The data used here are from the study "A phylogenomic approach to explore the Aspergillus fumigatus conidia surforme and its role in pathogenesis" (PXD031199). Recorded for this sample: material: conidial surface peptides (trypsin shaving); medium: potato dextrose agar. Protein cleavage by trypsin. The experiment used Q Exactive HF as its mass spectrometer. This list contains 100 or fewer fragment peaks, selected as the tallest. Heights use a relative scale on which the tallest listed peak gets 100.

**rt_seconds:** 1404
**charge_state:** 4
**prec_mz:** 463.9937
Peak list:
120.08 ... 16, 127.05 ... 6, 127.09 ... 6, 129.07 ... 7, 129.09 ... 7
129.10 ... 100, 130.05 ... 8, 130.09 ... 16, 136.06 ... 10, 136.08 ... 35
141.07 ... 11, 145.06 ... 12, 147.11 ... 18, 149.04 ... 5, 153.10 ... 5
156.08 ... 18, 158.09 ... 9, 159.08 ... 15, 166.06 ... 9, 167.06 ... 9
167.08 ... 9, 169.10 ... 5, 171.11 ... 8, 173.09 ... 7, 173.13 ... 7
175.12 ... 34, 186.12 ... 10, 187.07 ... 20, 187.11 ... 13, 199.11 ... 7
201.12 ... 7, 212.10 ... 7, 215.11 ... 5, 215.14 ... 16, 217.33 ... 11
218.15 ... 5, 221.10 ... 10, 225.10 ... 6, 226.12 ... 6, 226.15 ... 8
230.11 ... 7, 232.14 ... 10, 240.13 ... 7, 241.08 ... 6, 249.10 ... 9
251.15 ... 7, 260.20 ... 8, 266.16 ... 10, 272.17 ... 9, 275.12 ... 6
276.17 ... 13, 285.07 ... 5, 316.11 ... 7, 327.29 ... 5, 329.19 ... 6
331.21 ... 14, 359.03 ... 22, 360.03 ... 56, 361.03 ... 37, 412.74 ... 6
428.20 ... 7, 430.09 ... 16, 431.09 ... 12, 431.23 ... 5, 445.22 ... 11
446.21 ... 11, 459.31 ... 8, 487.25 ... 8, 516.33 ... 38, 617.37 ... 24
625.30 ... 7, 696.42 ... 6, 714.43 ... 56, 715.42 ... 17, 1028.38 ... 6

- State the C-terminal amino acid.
  The residue is arginine (R).

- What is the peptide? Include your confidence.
  SGEELHKETQPTGKVGR
Probability correct: 99%

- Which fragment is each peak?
  714.43: y7
516.33: y5
175.12: y1
617.37: y6
331.21: y3
145.06: b2
232.14: y2
158.09: y1-17
459.31: y4
487.25: KETQ internal
316.11: GEE internal
127.05: b2-18
696.42: y7-18
412.74: y8-18(2+)
215.11: y2-17

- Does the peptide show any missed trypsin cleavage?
  2 left uncut: after K7 and K14.

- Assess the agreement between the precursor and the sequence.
  From the calculated m/z, 463.9932, an error of +1.0 ppm follows.

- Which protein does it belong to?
  Uncharacterized protein (ALT_7913, A0AAN4TDQ0, Aspergillus lentulus), residues 110 to 126 (other genes whose proteins hold it: 1).

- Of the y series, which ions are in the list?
  y1, y2, y3, y4, y5, y6 and y7.